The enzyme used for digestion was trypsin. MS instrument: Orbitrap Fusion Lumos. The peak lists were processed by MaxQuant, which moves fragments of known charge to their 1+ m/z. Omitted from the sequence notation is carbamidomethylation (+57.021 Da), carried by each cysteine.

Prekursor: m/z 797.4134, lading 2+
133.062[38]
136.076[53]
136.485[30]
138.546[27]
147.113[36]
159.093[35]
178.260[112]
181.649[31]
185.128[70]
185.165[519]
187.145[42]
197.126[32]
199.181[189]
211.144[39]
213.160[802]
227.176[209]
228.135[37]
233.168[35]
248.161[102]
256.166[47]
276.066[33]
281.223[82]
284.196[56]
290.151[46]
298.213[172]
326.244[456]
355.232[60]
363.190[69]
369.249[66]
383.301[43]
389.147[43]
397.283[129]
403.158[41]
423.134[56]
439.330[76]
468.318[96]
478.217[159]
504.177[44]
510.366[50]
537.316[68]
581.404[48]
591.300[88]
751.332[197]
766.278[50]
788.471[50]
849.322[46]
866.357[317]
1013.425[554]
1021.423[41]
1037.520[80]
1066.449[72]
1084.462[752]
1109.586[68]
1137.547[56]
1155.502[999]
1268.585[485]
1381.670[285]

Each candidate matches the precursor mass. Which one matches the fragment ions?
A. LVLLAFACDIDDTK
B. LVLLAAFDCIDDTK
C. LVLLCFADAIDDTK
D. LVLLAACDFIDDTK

B, which is LVLLAAFDCIDDTK. The number of matched b and y ions is 14 for A, 17 for B, 11 for C and 15 for D.

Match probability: 0.99
Peak labels: 147.113 = y1, 248.161 = y2, 363.190 = y3, 478.217 = y4, 591.300 = y5, 751.332 = y6, 866.357 = y7, 1013.425 = y8, 1084.462 = y9, 1155.502 = y10, 1268.585 = y11, 1381.670 = y12, 213.160 = b2, 326.244 = b3, 439.330 = b4, 510.366 = b5, 581.404 = b6, 1066.449 = y9-18, 185.165 = a2, 185.128 = int LA, 199.181 = int LL-28, 227.176 = int LL, 256.166 = int LAA, 276.066 = int DC, 290.151 = int AAF, 298.213 = int LLA, 369.249 = int LLAA, 389.147 = int DCI, 397.283 = int VLLA, 423.134 = int FDC, 504.177 = int DCID